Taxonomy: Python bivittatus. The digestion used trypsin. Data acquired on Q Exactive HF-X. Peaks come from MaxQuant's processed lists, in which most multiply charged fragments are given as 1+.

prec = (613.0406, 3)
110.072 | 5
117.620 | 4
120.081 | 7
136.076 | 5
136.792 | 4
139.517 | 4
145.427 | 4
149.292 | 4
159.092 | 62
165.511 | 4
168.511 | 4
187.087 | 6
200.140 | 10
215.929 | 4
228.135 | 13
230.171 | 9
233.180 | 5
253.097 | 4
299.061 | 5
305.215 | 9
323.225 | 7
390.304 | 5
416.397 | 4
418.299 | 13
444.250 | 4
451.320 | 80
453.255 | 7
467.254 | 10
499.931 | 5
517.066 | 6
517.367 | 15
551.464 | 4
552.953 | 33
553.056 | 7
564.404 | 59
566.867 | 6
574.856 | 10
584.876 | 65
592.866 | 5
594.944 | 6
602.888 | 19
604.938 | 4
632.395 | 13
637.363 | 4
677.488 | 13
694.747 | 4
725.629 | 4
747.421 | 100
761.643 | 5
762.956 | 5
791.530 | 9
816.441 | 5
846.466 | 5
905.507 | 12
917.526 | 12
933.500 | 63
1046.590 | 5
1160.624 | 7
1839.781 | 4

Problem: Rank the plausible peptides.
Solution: [+304.2071]-IVDDWLNLLK[+304.2071] (99%)

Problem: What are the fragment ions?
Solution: y1 (451.320), y2 (564.404), y3 (677.488), y4 (791.530), b1 (418.299), b2 (517.367), b3 (632.395), b4 (747.421), b5 (933.500), b6 (1046.590), b7 (1160.624), a1 (390.304), a5 (905.507), int. LN-28 (200.140), int. LN (228.135), immonium W (159.092), whole tag (305.215)

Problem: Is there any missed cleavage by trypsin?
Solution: Missed sites: 0.

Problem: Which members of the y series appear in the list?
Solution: y1, y2, y3 and y4.

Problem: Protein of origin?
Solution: Protein tyrosine phosphatase type IVA 3 (LOC103051352, A0A9F2W952), residues 80 to 89; the same sequence is also encoded elsewhere (other genes: 1).